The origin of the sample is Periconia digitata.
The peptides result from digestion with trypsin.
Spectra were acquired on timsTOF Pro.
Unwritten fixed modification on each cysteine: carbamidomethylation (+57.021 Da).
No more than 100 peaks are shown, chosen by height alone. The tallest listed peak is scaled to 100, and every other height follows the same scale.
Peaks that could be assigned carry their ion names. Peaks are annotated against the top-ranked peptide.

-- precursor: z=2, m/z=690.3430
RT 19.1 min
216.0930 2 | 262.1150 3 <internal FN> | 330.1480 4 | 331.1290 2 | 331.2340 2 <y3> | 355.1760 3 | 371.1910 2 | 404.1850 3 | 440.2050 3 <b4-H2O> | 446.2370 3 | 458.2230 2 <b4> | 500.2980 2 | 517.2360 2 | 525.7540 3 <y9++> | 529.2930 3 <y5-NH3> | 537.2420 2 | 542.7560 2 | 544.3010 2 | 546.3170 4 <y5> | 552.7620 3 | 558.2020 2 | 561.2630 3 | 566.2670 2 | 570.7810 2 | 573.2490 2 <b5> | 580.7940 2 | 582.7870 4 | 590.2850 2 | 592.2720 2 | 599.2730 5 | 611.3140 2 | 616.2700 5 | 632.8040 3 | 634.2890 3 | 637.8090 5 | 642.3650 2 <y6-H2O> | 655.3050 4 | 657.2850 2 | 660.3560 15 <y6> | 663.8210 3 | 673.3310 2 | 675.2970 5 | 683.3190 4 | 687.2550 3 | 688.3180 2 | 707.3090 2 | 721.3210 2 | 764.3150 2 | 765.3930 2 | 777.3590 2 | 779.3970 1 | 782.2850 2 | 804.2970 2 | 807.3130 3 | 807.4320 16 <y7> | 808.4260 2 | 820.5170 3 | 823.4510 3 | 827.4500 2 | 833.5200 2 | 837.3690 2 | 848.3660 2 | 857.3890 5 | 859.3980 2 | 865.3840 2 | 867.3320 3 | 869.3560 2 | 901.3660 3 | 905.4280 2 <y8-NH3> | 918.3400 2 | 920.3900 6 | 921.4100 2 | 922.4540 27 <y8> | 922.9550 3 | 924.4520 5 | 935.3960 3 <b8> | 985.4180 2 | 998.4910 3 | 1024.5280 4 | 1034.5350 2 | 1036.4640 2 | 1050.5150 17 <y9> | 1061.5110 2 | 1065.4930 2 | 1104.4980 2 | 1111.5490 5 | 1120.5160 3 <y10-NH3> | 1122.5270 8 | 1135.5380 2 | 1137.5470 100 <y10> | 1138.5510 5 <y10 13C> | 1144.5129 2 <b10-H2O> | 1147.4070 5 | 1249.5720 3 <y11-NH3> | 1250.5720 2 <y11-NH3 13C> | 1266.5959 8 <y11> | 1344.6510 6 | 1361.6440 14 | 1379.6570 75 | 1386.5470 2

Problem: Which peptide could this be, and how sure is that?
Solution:
- IESQDFNTNIAK (confidence 0.99)

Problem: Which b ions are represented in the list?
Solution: b4, b5 and b8.

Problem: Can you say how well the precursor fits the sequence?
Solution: Calculated m/z: 690.3437; error: -1.0 ppm.